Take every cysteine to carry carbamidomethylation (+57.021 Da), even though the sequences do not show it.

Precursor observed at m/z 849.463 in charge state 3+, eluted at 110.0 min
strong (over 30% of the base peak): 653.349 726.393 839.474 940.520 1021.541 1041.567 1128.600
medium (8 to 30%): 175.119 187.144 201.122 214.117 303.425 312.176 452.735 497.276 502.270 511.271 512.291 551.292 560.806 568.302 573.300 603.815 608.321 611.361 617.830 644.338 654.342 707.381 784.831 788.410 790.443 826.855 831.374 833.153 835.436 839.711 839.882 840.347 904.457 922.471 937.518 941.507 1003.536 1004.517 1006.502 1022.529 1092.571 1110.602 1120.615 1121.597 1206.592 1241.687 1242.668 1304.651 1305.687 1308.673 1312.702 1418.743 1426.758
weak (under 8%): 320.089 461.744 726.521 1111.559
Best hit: VSGGLHGVGASVVNALSTTLDVTVHR
Certainty: 99%
Modifications: none; Elemental formula: C109H184N34O36; Calculated mass: 2545.3612 Da; Explained intensity: 70%; Backbone bonds with an ion: 18 of 25; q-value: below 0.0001; Organism: Bacillus atrophaeus; Residues whose order the peaks leave open: V1-H6, G9-A10, T23-V24
Interpreted peaks:
- y1 +R, 175.119
- y2 +H, 312.176
- y4 +TV, 512.291
- y5 +V, 611.361
- y6 +D, 726.393
- y7 +L, 839.474
- y8 +T, 940.520
- y9 +T, 1041.567
- y10 +S, 1128.600
- y11 +L, 1241.687
- y12 +A, 1312.702
- y13 +N, 1426.758
- b6, 551.292
- b7 +G, 608.321
- b8 +V, 707.381
- b10 +GA, 835.436
- b11 +S, 922.471
- b11^2+, 461.744
- b12 +V, 1021.541
- b12^2+, 511.271
- b13 +V, 1120.615
- b13^2+, 560.806
- b14^2+ +N, 617.830
- b15 +A, 1305.687
- b15^2+, 653.349
- y10-H2O, 1110.602
- y10-NH3, 1111.559
- b11-H2O, 904.457
- b11-H2O^2+, 452.735
- b12-H2O, 1003.536
- b12-H2O^2+, 502.270
- b15-H2O^2+, 644.338
- int LS, 201.122
- int VN, 214.117

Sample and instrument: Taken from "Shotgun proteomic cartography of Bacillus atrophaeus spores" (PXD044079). organism=Bacillus atrophaeus ATCC 9372. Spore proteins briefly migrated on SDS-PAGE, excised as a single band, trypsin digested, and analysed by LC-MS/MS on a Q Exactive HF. Conditions of this sample: strain: ATCC 9372; material: spores; extract: SDS-PAGE single band, trypsin digest. Proteins were cut into peptides with trypsin. Spectrometer: Q Exactive HF.